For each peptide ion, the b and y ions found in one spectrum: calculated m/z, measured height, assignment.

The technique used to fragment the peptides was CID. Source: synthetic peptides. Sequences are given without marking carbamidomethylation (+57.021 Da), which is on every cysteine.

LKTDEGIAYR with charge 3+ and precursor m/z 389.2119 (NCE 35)
[169.595,1%] (y2(2+)), [175.119,9%] (y1), [205.113,15%] (y3(2+)), [229.634,2%] (b4(2+)), [242.186,5%] (b2), [261.655,9%] (y4(2+)), [290.166,6%] (y5(2+)), [294.155,3%] (b5(2+)), [322.666,9%] (b6(2+)), [338.182,24%] (y2)
[343.234,2%] (b3), [354.687,3%] (y6(2+)), [379.208,34%] (b7(2+)), [409.219,100%] (y3), [412.201,1%] (y7(2+)), [414.727,7%] (b8(2+)), [458.261,65%] (b4), [462.725,10%] (y8(2+)), [496.258,3%] (b9(2+)), [522.303,6%] (y4)
[526.772,8%] (y9(2+)), [579.325,4%] (y5), [587.304,6%] (b5), [644.325,22%] (b6), [757.409,8%] (b7)

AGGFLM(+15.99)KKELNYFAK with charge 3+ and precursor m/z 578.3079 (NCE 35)
[218.150,6%] (y2), [333.156,9%] (b4), [365.218,6%] (y3), [425.236,9%] (b8(2+)), [446.240,6%] (b5), [489.758,17%] (b9(2+)), [506.777,20%] (y8(2+)), [528.282,17%] (y4), [546.299,20%] (b10(2+)), [570.824,9%] (y9(2+))
[593.275,6%] (b6), [603.321,6%] (b11(2+)), [642.325,23%] (y5), [644.342,34%] (y10(2+)), [684.853,14%] (b12(2+)), [700.884,83%] (y11(2+)), [721.370,11%] (b7), [755.409,23%] (y6), [758.387,23%] (b13(2+)), [774.418,31%] (y12(2+))
[793.905,20%] (b14(2+)), [802.929,100%] (y13(2+)), [831.440,60%] (y14(2+)), [849.465,6%] (b8), [884.451,20%] (y7), [1012.546,3%] (y8)

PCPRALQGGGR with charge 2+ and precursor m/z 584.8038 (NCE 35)
[175.119,7%] (y1), [237.625,1%] (y5(2+)), [258.091,40%] (b2), [329.685,7%] (y7(2+)), [346.183,12%] (y4), [407.736,2%] (y8(2+)), [412.216,4%] (b7(2+)), [440.727,5%] (b8(2+)), [456.262,100%] (y9(2+)), [469.237,4%] (b9(2+))
[474.242,10%] (y5), [497.748,7%] (b10(2+)), [511.245,20%] (b4), [536.277,22%] (y10(2+)), [587.326,2%] (y6), [658.363,40%] (y7), [695.366,12%] (b6), [823.424,21%] (b7), [880.446,7%] (b8), [911.517,5%] (y9)
[937.467,7%] (b9), [994.489,25%] (b10)

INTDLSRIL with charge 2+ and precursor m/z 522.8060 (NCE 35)
[228.134,38%] (b2), [245.186,14%] (y2), [329.182,14%] (b3), [400.717,38%] (b7(2+)), [401.287,24%] (y3), [444.209,19%] (b4), [457.259,90%] (b8(2+)), [466.264,10%] (y8(2+)), [488.319,48%] (y4), [557.293,14%] (b5)
[601.403,24%] (y5), [716.430,33%] (y6), [800.426,48%] (b7), [817.478,100%] (y7), [913.510,24%] (b8), [931.521,10%] (y8)

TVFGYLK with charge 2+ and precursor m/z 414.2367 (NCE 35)
[201.123,31%] (b2), [348.192,2%] (b3), [405.213,3%] (b4), [480.282,4%] (y4), [627.350,100%] (y5)

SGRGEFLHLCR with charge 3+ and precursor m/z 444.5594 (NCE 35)
[175.119,11%] (y1), [244.117,12%] (b5(2+)), [293.150,100%] (y4(2+)), [301.162,3%] (b3), [317.651,9%] (b6(2+)), [335.150,37%] (y2), [349.692,11%] (y5(2+)), [358.183,2%] (b4), [374.193,4%] (b7(2+)), [423.226,28%] (y6(2+))
[448.234,60%] (y3), [487.226,27%] (b5), [499.264,14%] (b9(2+)), [516.258,9%] (y8(2+)), [579.280,7%] (b10(2+)), [585.293,88%] (y4), [594.309,3%] (y9(2+)), [622.819,3%] (y10(2+)), [634.294,43%] (b6), [698.377,4%] (y5)
[747.378,80%] (b7), [884.437,2%] (b8)

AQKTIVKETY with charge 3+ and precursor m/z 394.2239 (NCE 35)
[182.081,50%] (y1), [200.103,12%] (b2), [215.126,4%] (b4(2+)), [270.637,1%] (y4(2+)), [271.668,14%] (b5(2+)), [283.129,3%] (y2), [320.171,34%] (y5(2+)), [321.203,17%] (b6(2+)), [328.198,9%] (b3), [376.713,23%] (y6(2+))
[385.250,25%] (b7(2+)), [412.171,2%] (y3), [427.237,3%] (y7(2+)), [429.246,7%] (b4), [449.771,5%] (b8(2+)), [491.284,59%] (y8(2+)), [500.295,100%] (b9(2+)), [540.266,56%] (y4), [542.330,26%] (b5), [555.314,28%] (y9(2+))
[639.335,62%] (y5), [641.398,10%] (b6), [752.419,2%] (y6), [853.467,3%] (y7)

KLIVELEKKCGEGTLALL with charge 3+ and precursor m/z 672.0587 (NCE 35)
[242.186,1%] (b2), [245.186,6%] (y2), [316.223,1%] (y3), [355.270,2%] (b3), [429.307,1%] (y4), [454.339,4%] (b4), [530.355,4%] (y5), [541.353,5%] (b9(2+)), [583.381,7%] (b5), [587.376,4%] (y6)
[595.334,7%] (y11(2+)), [621.368,2%] (b10(2+)), [649.879,4%] (b11(2+)), [696.465,4%] (b6), [714.400,7%] (b12(2+)), [716.419,5%] (y7), [742.911,2%] (b13(2+)), [773.440,1%] (y8), [780.919,3%] (y14(2+)), [793.435,5%] (b14(2+))
[825.508,7%] (b7), [830.453,8%] (y15(2+)), [849.977,15%] (b15(2+)), [885.495,100%] (b16(2+)), [886.995,43%] (y16(2+)), [933.471,8%] (y9), [942.037,90%] (b17(2+)), [943.537,62%] (y17(2+)), [953.603,3%] (b8), [1061.566,1%] (y10)

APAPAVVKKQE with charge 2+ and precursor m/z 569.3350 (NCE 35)
[169.097,4%] (b2), [240.134,12%] (b3), [276.119,2%] (y2), [316.192,3%] (y5(2+)), [337.187,2%] (b4), [365.727,2%] (y6(2+)), [367.732,3%] (b8(2+)), [404.214,7%] (y3), [408.224,3%] (b5), [449.771,100%] (y8(2+))
[485.290,47%] (y9(2+)), [495.808,36%] (b10(2+)), [507.293,12%] (b6), [532.309,13%] (y4), [533.816,30%] (y10(2+)), [606.361,7%] (b7), [631.377,15%] (y5), [730.446,9%] (y6), [734.456,11%] (b8), [801.483,8%] (y7)
[862.551,9%] (b9), [898.536,43%] (y8), [969.573,12%] (y9)

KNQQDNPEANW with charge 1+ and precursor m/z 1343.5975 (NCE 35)
[499.262,3%] (b4), [614.289,36%] (b5), [616.273,15%] (y5), [728.332,38%] (b6), [730.315,12%] (y6), [825.385,4%] (b7), [845.342,2%] (y7), [954.428,39%] (b8), [973.401,8%] (y8), [1025.465,65%] (b9)
[1101.460,9%] (y9), [1139.508,100%] (b10), [1215.503,15%] (y10)

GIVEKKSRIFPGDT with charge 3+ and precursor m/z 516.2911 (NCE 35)
[171.113,2%] (b2), [235.092,1%] (y2), [270.181,2%] (b3), [389.167,5%] (y4), [506.319,2%] (b9(2+)), [510.777,40%] (y9(2+)), [574.825,3%] (y10(2+)), [579.853,22%] (b10(2+)), [628.380,3%] (b11(2+)), [639.346,3%] (y11(2+))
[656.890,12%] (b12(2+)), [688.880,21%] (y12(2+)), [714.404,100%] (b13(2+))